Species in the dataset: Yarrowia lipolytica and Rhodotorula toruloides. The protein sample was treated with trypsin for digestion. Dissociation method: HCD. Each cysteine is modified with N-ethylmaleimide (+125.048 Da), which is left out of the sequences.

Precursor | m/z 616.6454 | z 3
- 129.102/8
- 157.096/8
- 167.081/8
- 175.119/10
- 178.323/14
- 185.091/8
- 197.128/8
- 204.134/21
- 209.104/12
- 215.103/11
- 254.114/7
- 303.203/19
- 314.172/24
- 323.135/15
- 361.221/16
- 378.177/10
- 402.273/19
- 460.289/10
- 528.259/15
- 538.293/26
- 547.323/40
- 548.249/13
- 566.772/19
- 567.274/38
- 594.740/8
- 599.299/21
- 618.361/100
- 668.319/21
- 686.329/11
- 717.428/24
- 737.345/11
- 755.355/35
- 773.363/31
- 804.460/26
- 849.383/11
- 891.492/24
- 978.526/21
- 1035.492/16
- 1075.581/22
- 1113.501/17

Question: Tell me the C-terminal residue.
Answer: Residue: arginine (R).

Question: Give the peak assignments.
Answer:
| m/z | ion |
|---|---|
| 175.119 | y1 |
| 361.221 | y3 |
| 460.289 | y4 |
| 547.323 | y5 |
| 618.361 | y6 |
| 717.428 | y7 |
| 804.460 | y8 |
| 891.492 | y9 |
| 978.526 | y10 |
| 1075.581 | y11 |
| 538.293 | y11²⁺ |
| 209.104 | b2 |
| 528.259 | b5 |
| 599.299 | b6 |
| 686.329 | b7 |
| 773.363 | b8 |
| 668.319 | b7-H2O |
| 755.355 | b8-H2O |
| 378.177 | b8-H2O²⁺ |
| 1113.501 | b12-H2O |
| 157.096 | internal SP-CO |
| 167.081 | internal SP-H2O |
| 185.091 | internal SP |

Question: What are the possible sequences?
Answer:
- HAFTAASSPSSSVASVSVR, probability 99%

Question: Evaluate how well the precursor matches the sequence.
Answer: The calculated m/z is 616.6464, so the error is -1.6 ppm.

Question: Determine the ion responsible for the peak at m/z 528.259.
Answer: The ion b5 gives the peak at m/z 528.259; it corresponds to the first 5 residues (HAFTA), charge 1+.